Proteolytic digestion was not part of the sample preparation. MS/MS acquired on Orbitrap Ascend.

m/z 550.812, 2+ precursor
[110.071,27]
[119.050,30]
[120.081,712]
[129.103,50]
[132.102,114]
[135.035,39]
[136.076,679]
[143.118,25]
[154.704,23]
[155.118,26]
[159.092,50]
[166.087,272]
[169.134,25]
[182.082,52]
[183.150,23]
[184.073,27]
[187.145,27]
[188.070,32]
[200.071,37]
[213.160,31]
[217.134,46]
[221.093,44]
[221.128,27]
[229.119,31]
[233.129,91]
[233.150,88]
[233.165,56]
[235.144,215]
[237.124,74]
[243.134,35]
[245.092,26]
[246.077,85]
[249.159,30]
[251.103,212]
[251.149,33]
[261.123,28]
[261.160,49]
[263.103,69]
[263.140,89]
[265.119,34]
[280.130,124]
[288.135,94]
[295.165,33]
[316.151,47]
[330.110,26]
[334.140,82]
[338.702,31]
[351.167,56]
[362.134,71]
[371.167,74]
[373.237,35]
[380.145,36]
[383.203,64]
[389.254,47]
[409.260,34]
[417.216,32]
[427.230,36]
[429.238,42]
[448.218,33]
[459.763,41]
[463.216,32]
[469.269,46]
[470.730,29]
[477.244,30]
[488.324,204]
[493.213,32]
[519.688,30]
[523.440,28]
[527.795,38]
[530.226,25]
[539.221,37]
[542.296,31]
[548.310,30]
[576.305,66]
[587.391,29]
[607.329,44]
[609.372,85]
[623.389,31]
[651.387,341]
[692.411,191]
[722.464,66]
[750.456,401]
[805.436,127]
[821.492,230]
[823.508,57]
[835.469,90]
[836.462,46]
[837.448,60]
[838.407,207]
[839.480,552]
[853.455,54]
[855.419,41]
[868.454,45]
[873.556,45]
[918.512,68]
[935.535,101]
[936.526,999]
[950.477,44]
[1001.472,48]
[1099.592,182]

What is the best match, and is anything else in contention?
1. KFLVYVANF (confidence 99%)

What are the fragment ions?
mz,ion
120.081,immonium F
136.076,immonium Y
166.087,y1
263.103,y2-NH3
280.130,y2
334.140,y3-NH3
351.167,y3
389.254,b3
448.218,internal YVAN
459.763,b8-NH3++
488.324,b4
542.296,precursor-NH3++
623.389,a5
651.387,b5
722.464,a6
750.456,b6
821.492,b7
918.512,b8-NH3
935.535,b8

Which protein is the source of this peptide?
Rab GDP dissociation inhibitor beta (GDI2, P50395), residues 142 to 150.